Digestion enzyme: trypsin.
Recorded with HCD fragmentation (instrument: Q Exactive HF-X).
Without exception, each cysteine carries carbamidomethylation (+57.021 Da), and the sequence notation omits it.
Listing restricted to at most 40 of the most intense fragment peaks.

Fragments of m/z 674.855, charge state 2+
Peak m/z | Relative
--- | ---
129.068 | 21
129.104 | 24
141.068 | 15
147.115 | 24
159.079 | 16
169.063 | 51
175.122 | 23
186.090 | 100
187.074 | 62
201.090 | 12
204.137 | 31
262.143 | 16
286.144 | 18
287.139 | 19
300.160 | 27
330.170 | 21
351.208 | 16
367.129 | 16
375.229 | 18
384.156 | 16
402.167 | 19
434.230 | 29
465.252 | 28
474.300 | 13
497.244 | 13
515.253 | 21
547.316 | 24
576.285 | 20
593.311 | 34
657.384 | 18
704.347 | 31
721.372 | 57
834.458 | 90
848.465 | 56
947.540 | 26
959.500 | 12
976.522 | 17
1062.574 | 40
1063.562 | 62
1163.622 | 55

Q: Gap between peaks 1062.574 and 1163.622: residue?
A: Gap: 101.048 | Match: threonine (T) | Residue mass: 101.048

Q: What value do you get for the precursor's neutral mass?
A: Mass (neutral) 1347.695 Da, computed as (m/z − 1.00728) × 2.

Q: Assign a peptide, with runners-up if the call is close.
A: GQTDIIQQNFGK (99%)

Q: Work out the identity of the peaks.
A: [(186.090, "b2"), (834.458, "y7"), (721.372, "y6"), (1163.622, "y10"), (169.063, "b2-17"), (1062.574, "y9"), (593.311, "y5"), (204.137, "y2"), (704.347, "y6-17"), (465.252, "y4"), (947.540, "y8"), (129.104, "y1-18"), (147.115, "y1"), (330.170, "internal TDI"), (515.253, "b5"), (576.285, "y5-17"), (287.139, "b3"), (402.167, "b4"), (351.208, "y3"), (384.156, "b4-18"), (497.244, "b5-18")]